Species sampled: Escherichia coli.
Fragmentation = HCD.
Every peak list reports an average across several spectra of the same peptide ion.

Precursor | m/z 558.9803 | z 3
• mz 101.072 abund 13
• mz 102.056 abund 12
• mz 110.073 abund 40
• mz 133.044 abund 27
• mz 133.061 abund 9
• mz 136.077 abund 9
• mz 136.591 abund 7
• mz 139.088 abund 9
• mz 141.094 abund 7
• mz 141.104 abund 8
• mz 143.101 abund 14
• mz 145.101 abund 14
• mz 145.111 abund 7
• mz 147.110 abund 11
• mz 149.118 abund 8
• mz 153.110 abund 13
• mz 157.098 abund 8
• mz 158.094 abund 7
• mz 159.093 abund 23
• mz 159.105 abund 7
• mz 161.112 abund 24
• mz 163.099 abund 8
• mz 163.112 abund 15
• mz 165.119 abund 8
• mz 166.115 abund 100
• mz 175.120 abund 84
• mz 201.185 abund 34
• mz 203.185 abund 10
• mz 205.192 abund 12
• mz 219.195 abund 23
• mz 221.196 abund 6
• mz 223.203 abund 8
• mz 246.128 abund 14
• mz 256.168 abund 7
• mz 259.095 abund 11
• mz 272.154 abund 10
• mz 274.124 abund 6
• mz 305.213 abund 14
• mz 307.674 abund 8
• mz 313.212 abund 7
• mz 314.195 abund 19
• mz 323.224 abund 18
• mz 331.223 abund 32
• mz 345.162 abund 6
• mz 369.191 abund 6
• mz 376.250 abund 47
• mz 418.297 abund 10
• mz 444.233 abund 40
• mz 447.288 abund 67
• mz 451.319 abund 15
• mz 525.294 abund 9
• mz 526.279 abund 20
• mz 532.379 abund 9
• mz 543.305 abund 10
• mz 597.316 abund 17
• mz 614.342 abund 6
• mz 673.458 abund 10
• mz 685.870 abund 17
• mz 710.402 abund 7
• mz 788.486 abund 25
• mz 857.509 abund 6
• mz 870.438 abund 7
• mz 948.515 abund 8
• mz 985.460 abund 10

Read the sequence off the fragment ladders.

Precursor m/z 558.9803 at 3+ works out to 1673.919 Da neutral mass.

y series, read from the C-terminus, beginning at water plus a proton (19.018):
y1 175.120: +156.102 = R
y2 331.223: +156.103 = R
y4 543.305: +212.082 = a gap that may be D + P (this step gives no order)
y5 614.342: +71.037 = A
How far from the last y ion to MH+? 1060.58 = a gap, not read here

Beginning at a proton (1.007), read the b ions from the N-terminus:
b1 376.250: +375.243 = A with the terminal +304.21
b2 447.288: +71.038 = A
b4 673.458: +226.170 = tentatively L/I + L/I
b5 788.486: +115.028 = D
b ion 948.515: +160.029 = a gap that may be C + G (this step gives no order)

Joining the ladders at b 948.515 and y 614.342: 113.08 = L/I

The steps fix (+304.21)-AA<gap 226.170>D<gap 160.029>LA<gap 212.082>RR, where a mass stands for residues that they leave open. L stands for leucine or isoleucine, which have the same mass.

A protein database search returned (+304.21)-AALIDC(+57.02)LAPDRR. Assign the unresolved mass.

The gap of 226.170 is LI, calculated 226.168.
The gap of 160.029 is C(+57.02), calculated 160.031.
The gap of 212.082 is PD, calculated 212.080.
The peptide's calculated mass is 1673.919 Da.

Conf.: near certain
Interpreted peaks: 166.12 [y_2++]; 175.12 [y_1]; 447.29 [b_2]; 376.25 [b_1]; 444.23 [y_7++]; 331.22 [y_2]; 133.04 [Imm-C(cam)]; 788.49 [b_5]; 526.28 [y_4-NH3]; 314.20 [y_2-NH3]; 597.32 [y_5-NH3]; 246.13 [int. C(+57.02)L-CO]; 305.21 [tag ion]; 673.46 [b_4]; 272.15 [y_4++]; 985.46 [y_8-NH3]; 543.31 [y_4]; 525.29 [y_4-H2O]; 532.38 [a_3]; 307.67 [y_5++]; 948.52 [b_6]; 313.21 [y_2-H2O]; 158.09 [y_1-NH3]; 870.44 [y_7-NH3]; 710.40 [y_6-NH3]; 274.12 [int. C(+57.02)L]; 345.16 [int. C(+57.02)LA]; 614.34 [y_5]; 369.19 [int. PDR]